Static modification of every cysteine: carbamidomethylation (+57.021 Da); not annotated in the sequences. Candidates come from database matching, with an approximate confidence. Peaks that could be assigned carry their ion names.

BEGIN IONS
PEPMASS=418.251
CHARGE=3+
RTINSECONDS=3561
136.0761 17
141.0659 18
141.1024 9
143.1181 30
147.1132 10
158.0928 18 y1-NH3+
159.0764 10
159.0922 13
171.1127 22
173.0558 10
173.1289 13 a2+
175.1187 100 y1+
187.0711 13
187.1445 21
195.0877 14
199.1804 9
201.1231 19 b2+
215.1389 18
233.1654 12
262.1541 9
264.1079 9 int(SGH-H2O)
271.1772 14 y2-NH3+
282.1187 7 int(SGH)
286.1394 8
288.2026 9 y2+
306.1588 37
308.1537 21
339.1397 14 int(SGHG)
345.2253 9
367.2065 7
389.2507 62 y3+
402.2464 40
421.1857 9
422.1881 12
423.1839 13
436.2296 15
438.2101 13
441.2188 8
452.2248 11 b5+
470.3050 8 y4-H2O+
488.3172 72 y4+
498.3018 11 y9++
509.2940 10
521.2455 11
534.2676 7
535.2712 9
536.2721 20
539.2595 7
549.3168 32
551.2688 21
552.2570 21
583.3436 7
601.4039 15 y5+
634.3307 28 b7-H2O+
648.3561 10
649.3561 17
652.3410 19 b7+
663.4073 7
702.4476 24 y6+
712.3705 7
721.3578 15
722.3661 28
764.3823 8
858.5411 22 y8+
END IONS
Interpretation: LSGHGVTIVTLR
Reliability: near certain
Runners-up: none close
Modified residues: none; Chemical formula: C55H97N17O16; Monoisotopic mass: 1251.7299 Da; Intensity explained: 42%; Organism: Cupriavidus metallidurans; Precursor neutral mass: 1251.731 Da
Probably co-isolated: GDLFGAVR, charge 2, m/z 417.73; its peaks: b2+ 173.0558, b3+ 286.1394, y3+ 345.2253, y4+ 402.2464, y5+ 549.3168

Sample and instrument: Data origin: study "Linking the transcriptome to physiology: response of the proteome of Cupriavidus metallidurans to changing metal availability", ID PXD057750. Taxonomy: Cupriavidus metallidurans CH34. Experimental condition: medium: Tris-buffered mineral salt medium with sodium gluconate. Cleaved with trypsin. The instrument in this experiment was Orbitrap Exploris 480; ions were fragmented by HCD.